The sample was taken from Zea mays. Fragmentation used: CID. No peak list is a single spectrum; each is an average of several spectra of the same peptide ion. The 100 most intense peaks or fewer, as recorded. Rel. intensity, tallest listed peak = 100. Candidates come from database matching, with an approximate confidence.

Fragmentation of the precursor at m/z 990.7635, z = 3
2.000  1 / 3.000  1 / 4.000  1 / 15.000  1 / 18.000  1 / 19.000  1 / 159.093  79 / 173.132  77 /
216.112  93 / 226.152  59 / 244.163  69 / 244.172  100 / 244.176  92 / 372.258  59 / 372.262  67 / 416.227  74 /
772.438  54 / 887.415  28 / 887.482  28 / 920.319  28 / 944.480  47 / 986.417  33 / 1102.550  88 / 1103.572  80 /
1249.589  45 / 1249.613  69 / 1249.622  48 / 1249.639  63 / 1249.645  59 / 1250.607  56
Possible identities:
1. SLGWGSDDGEDGSEESIFGTGDADDVKPK, probability 90%
PTMs: none | Elemental formula: C124H184N32O53 | Bonds covered: 7 of 28 | Residues whose order the peaks leave open: S1-I17, G19-T20, A23-V26, P28-K29
Assigned peaks: 159.09: immonium W; 173.13: a2; 226.15: y2-H2O; 244.16: y2; 372.26: y3; 772.44: y7; 887.48: y8; 944.48: y9; 986.42: b10-H2O; 1102.55: y11; 1103.57: y11 iso1; 1249.61: y12